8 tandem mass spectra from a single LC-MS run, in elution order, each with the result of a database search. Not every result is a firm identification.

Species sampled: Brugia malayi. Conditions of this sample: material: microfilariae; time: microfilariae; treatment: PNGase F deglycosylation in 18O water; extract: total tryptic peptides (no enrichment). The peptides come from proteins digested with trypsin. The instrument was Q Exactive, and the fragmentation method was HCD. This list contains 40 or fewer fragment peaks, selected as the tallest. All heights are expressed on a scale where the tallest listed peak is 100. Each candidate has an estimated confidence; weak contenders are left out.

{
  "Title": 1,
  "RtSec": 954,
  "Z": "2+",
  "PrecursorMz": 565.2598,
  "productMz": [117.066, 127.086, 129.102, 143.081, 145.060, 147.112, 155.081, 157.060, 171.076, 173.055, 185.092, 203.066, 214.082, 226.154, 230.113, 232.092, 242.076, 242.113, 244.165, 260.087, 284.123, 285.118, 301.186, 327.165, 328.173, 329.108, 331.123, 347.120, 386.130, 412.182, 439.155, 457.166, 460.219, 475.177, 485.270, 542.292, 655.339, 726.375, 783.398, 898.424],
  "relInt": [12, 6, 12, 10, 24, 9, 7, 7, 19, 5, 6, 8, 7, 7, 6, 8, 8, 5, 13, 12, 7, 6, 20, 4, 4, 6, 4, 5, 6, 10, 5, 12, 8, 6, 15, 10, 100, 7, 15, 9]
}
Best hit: SGSDGAP[Oxidation]GP[Oxidation]AGPK (confidence 75%)
Fragment assignments: 117.066 [a(2)+], 127.086 [internal-GP-CO], 129.102 [y(1)-H2O+], 143.081 [internal-P[Oxidation]G-CO], 145.060 [b(2)+], 147.112 [y(1)+], 155.081 [internal-GP], 171.076 [internal-P[Oxidation]G], 173.055 [internal-DG], 185.092 [internal-AP[Oxidation]], 203.066 [internal-SD], 214.082 [b(3)-H2O+], 226.154 [y(2)-H2O+], 232.092 [b(3)+], 242.076 [internal-GSD-H2O], 242.113 [internal-GAP[Oxidation]], 244.165 [y(2)+], 260.087 [internal-GSD], 284.123 [internal-P[Oxidation]GP[Oxidation]], 301.186 [y(3)+], 328.173 [y(7)++], 329.108 [b(4)-H2O+], 331.123 [internal-SDGA], 347.120 [b(4)+], 386.130 [b(5)-H2O+], 412.182 [internal-P[Oxidation]GP[Oxidation]AG], 457.166 [b(6)-H2O+], 475.177 [b(6)+], 485.270 [y(5)+], 542.292 [y(6)+], 655.339 [y(7)+], 726.375 [y(8)+], 783.398 [y(9)+], 898.424 [y(10)+]

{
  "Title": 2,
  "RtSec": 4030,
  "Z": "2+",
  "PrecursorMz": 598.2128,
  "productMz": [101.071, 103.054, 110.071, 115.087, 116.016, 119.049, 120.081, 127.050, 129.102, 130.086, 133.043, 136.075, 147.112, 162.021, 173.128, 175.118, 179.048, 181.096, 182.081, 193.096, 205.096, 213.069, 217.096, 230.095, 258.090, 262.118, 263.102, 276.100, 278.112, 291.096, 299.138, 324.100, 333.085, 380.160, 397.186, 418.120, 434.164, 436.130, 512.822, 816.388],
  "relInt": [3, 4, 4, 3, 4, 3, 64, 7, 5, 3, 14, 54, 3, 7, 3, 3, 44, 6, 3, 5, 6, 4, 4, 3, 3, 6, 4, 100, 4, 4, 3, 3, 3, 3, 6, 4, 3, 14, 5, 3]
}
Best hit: GDFGGYYC[Carbamidomethyl]PC[Carbamidomethyl] (confidence 70%)
Fragment assignments: 120.081 [imm. F], 133.043 [imm. C(cam)], 136.075 [imm. Y], 179.048 [y(1)+], 205.096 [internal-FG], 258.090 [y(2)-H2O+], 262.118 [internal-FGG], 263.102 [internal-DF], 276.100 [y(2)+], 278.112 [internal-GGY], 324.100 [internal-YC[Carbamidomethyl]], 418.120 [y(3)-H2O+], 434.164 [b(5)+], 436.130 [y(3)+]

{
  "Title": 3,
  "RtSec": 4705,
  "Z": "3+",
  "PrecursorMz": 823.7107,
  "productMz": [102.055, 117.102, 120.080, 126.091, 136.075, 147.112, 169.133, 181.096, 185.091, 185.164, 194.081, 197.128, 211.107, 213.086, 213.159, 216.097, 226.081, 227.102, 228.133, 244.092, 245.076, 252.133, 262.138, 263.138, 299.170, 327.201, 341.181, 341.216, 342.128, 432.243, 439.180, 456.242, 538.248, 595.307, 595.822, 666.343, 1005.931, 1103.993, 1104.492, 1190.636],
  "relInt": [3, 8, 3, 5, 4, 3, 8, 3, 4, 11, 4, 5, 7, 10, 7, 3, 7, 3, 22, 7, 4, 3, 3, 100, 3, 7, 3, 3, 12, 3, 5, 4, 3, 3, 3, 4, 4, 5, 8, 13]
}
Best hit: VQIEGGDDQNRVDENPDEPVPF (confidence 60%)
Fragment assignments: 102.055 [imm. E], 120.080 [imm. F], 169.133 [internal-PV-CO], 185.091 [internal-PD-CO], 197.128 [internal-PV], 211.107 [b(2)-NH3+], 213.086 [internal-PD], 216.097 [internal-DQ-CO], 227.102 [internal-EP], 228.133 [b(2)+], 244.092 [internal-DQ], 245.076 [internal-DE], 263.138 [y(2)+], 341.216 [b(3)+], 342.128 [internal-PDE], 439.180 [internal-PDEP], 538.248 [internal-PDEPV], 1005.931 [b(18)++], 1103.993 [b(20)++], 1104.492 [b(20)++ 13C]

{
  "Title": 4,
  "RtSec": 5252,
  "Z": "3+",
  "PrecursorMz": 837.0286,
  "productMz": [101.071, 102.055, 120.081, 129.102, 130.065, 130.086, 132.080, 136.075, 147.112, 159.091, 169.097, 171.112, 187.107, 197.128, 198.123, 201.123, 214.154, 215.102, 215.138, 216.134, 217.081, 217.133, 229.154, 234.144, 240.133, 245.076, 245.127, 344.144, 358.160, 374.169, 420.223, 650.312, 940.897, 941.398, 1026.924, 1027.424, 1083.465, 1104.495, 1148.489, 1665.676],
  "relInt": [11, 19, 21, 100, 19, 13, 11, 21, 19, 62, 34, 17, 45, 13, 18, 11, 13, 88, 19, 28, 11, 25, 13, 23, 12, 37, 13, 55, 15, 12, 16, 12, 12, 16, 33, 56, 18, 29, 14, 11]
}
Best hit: VDELGDSKPFEWN[Ammonia-loss]DEDTEWSK (confidence 35%)
Fragment assignments: 102.055 [imm. E], 120.081 [imm. F], 129.102 [y(1)-H2O+], 130.086 [y(1)-NH3+], 147.112 [y(1)+], 159.091 [imm. W], 171.112 [internal-LG], 187.107 [a(2)+], 215.102 [b(2)+], 216.134 [y(2)-H2O+], 217.081 [internal-DT], 217.133 [internal-PF-CO], 234.144 [y(2)+], 245.076 [internal-DE], 245.127 [internal-PF], 344.144 [b(3)+], 358.160 [internal-DEL], 374.169 [y(6)-H2O++], 420.223 [y(3)+], 650.312 [y(5)+], 940.897 [y(15)++], 941.398 [y(15)++ 13C], 1026.924 [y(17)++], 1027.424 [y(17)++ 13C], 1083.465 [y(18)++], 1665.676 [y(13)+]

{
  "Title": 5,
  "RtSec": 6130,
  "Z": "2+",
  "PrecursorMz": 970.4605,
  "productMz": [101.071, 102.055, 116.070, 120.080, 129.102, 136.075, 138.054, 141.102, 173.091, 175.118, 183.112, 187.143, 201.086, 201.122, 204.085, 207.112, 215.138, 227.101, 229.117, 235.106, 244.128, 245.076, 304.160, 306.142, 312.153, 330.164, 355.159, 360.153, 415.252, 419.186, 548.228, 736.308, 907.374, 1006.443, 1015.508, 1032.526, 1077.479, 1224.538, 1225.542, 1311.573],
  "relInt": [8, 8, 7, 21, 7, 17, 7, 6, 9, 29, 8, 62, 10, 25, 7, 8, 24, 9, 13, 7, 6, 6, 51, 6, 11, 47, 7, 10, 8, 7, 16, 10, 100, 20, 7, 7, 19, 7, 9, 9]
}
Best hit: TLDIANSFAVPFDEDER as its M+1 isotope (confidence 99%)
Elemental formula: C85H127N21O31
Share of listed intensity explained: 81%
From protein: 26S proteasome non-ATPase regulatory subunit 7 (bma-rpn-8, A0A0K0IZC4)
Organism: Brugia malayi
Fragment assignments: 102.055 [imm. E], 120.080 [imm. F], 175.118 [y(1)+], 187.143 [a(2)+], 201.122 [internal-LD-CO], 207.112 [internal-SF-CO], 215.138 [b(2)+], 229.117 [internal-LD], 235.106 [internal-SF], 245.076 [internal-DE], 304.160 [y(2)+], 306.142 [internal-SFA], 312.153 [b(3)-H2O+], 330.164 [b(3)+], 360.153 [internal-PFD], 419.186 [y(3)+], 548.228 [y(4)+], 907.374 [y(7)+], 1006.443 [y(8)+], 1015.508 [b(10)-NH3+], 1032.526 [b(10)+], 1077.479 [y(9)+], 1224.538 [y(10)+], 1225.542 [y(10)+ 13C], 1311.573 [y(11)+]

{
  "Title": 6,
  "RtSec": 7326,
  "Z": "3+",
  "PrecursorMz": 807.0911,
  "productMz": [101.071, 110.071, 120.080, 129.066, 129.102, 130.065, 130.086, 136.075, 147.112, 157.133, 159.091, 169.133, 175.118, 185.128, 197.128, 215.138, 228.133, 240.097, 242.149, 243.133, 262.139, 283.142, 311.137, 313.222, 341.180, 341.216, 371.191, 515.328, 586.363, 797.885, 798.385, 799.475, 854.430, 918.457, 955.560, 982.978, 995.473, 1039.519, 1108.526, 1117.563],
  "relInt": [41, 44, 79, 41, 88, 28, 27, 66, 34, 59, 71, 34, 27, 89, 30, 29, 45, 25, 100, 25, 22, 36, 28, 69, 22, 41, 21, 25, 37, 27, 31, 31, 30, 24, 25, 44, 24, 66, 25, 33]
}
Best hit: IAGVLEQLSGTLQPTRDETFDK as its M+1 isotope (confidence 90%)
Elemental formula: C105H172N28O37
Share of listed intensity explained: 68%
Fragment assignments: 101.071 [imm. Q], 120.080 [imm. F], 129.066 [internal-AG], 129.102 [y(1)-H2O+], 130.086 [y(1)-NH3+], 147.112 [y(1)+], 157.133 [a(2)+], 185.128 [b(2)+], 197.128 [internal-TL-H2O], 215.138 [internal-TL], 228.133 [internal-AGV], 242.149 [b(3)+], 243.133 [internal-LE], 262.139 [y(2)+], 313.222 [a(4)+], 341.216 [b(4)+], 371.191 [internal-LEQ], 797.885 [y(14)++], 798.385 [y(14)++ 13C], 854.430 [y(15)++], 918.457 [y(16)++], 982.978 [y(17)++], 1039.519 [y(18)++], 1108.526 [y(9)+], 1117.563 [y(20)++]

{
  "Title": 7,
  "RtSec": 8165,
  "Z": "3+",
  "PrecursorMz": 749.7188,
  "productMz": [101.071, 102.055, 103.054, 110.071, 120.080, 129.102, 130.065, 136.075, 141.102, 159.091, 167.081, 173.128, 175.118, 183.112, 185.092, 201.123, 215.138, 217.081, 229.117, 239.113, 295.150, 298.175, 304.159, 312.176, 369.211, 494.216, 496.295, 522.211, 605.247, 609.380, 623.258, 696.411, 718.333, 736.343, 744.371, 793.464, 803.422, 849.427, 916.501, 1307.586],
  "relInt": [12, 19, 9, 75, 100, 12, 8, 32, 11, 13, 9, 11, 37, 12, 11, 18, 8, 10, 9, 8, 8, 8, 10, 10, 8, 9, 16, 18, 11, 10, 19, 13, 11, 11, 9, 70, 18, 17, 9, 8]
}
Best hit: C[Pyro-carbamidomethyl]GALHTLLSEQNFPSIAIHR (confidence 70%)
Fragment assignments: 101.071 [imm. Q], 102.055 [imm. E], 110.071 [imm. H], 120.080 [imm. F], 167.081 [internal-PS-H2O], 173.128 [internal-LS-CO], 175.118 [y(1)+], 183.112 [internal-LS-H2O], 185.092 [internal-PS], 201.123 [internal-LS], 215.138 [internal-TL], 217.081 [internal-SE], 239.113 [internal-HT], 295.150 [y(2)-NH3+], 298.175 [internal-PSI], 312.176 [y(2)+], 369.211 [internal-PSIA], 494.216 [a(5)+], 496.295 [y(4)+], 522.211 [b(5)+], 605.247 [b(6)-H2O+], 609.380 [y(5)+], 623.258 [b(6)+], 696.411 [y(6)+], 718.333 [b(7)-H2O+], 736.343 [b(7)+], 793.464 [y(7)+], 849.427 [b(8)+]

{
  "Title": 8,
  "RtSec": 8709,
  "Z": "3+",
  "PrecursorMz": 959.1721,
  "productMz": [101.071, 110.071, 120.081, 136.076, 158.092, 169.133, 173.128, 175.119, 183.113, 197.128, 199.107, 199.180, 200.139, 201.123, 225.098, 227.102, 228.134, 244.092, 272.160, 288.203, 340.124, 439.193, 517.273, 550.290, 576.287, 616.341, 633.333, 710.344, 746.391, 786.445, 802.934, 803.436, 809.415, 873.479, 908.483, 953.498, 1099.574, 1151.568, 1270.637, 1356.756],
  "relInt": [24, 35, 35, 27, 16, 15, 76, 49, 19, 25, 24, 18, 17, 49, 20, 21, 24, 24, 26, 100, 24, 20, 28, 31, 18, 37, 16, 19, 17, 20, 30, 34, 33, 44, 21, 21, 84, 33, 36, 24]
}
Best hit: TVAVSHDVVDQILNLGNPESGIVNDLR as its M+1 isotope (confidence 99%)
Elemental formula: C123H204N36O43
Share of listed intensity explained: 85%
From protein: MICOS complex subunit MIC19 (Bma-chch-3, A0A4E9FJ63)
Organism: Brugia malayi
Fragment assignments: 101.071 [imm. Q], 110.071 [imm. H], 158.092 [y(1)-NH3+], 173.128 [a(2)+], 175.119 [y(1)+], 183.113 [b(2)-H2O+], 199.107 [internal-PE-CO], 200.139 [internal-LN-CO], 201.123 [b(2)+], 225.098 [internal-SH], 227.102 [internal-PE], 228.134 [internal-LN], 244.092 [internal-DQ], 272.160 [b(3)+], 288.203 [y(2)+], 340.124 [internal-SHD], 439.193 [internal-VSHD], 517.273 [y(4)+], 550.290 [y(10)++], 576.287 [b(11)++], 616.341 [y(5)+], 710.344 [b(7)+], 746.391 [b(14)++], 786.445 [y(7)+], 802.934 [b(15)++], 803.436 [b(15)++ 13C], 809.415 [b(8)+], 873.479 [y(8)+], 908.483 [b(9)+], 1099.574 [y(10)+], 1151.568 [b(11)+], 1270.637 [y(12)+]